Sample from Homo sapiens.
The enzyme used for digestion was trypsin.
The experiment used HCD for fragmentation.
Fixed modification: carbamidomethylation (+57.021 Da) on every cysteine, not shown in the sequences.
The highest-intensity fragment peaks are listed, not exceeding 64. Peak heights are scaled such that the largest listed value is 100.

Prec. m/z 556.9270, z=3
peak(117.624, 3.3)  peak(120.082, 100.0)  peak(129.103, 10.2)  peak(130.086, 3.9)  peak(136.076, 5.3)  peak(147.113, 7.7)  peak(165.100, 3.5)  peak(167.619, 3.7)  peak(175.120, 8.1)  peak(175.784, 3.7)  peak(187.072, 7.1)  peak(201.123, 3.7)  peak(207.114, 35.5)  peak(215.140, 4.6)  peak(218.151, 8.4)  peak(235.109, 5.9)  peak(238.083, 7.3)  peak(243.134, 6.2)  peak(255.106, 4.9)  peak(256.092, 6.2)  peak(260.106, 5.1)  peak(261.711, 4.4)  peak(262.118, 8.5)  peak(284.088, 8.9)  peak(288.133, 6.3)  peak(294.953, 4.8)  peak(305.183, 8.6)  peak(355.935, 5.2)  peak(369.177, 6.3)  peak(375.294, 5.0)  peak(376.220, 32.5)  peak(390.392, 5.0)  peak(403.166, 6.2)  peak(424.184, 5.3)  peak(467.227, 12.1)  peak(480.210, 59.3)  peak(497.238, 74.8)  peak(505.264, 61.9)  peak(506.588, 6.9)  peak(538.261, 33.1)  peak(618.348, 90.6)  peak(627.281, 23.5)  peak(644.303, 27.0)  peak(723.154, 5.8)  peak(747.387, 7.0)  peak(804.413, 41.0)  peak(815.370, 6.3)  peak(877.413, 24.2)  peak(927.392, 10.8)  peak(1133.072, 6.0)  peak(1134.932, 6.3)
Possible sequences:
1. [Carbamyl]-M[Oxidation]LGDQFNGELEASAK	99%
Modifications: carbamylation on the N-terminus and oxidation on M1
Molecular formula: C69H109N19O27S
Theoretical neutral mass: 1667.7461 Da
Error: +7.8 ppm
Matched intensity: 47%
Backbone bonds with an ion: 8 of 14
Protein's organism: Homo sapiens
Observed mass: 1667.759 Da
Identified fragments: 147.11 y1; 218.15 y2; 305.18 y3; 376.22 y4; 505.26 y5; 618.35 y6; 747.39 y7; 804.41 y8; 129.10 y1-H2O; 130.09 y1-NH3; 201.12 y2-NH3; 187.07 int. GE; 215.14 int. EL-CO; 243.13 int. EL; 262.12 int. FN; 120.08 imm F